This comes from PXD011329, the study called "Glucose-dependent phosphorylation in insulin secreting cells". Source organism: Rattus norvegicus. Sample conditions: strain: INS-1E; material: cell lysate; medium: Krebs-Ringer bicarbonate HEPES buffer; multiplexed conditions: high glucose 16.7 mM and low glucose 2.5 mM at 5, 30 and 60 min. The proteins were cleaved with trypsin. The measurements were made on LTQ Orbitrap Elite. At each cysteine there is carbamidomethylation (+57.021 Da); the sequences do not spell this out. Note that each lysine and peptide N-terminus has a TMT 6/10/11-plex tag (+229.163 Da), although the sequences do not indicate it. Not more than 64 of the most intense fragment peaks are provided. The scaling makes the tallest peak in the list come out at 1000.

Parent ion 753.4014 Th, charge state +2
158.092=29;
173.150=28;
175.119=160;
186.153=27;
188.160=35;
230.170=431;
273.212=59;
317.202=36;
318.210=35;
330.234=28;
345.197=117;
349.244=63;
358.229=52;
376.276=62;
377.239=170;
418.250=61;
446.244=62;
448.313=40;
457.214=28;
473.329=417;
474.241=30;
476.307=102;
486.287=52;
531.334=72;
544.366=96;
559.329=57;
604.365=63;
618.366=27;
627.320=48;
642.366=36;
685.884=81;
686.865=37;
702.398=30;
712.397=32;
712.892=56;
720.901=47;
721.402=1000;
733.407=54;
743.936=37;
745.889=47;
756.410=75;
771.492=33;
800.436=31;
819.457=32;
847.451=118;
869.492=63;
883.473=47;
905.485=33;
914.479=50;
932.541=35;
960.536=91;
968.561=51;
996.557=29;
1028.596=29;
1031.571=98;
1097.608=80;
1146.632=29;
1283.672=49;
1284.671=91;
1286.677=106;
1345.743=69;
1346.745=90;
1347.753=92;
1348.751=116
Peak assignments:
- y1, 175.119
- y4, 474.241
- y7, 800.436
- b1, 345.197
- b2, 446.244
- b3, 559.329
- y1-NH3, 158.092
- y4-NH3, 457.214
- y8-CH4SO, 883.473
- y9-CH4SO, 996.557
- y10-CH4SO, 1097.608
- b4-CH4SO, 642.366
- b5-CH4SO, 756.410
- b6-CH4SO, 869.492
- b7-CH4SO, 968.561
- a1, 317.202
- a2, 418.250
- a3, 531.334
- p-CH4SO 2+, 721.402
- intact tag, 230.170
Best match: DTLM(ox)NLVQGNR
Probability: 0.90
Chemical formula: C59[13C]4H109N18[15N]O21S
Calculated monoisotopic mass: 1504.7871 Da
Explained intensity: 46%
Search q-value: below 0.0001
Neutral mass: 1504.788 Da
Order taken from the database: N5-V7, Q8-N10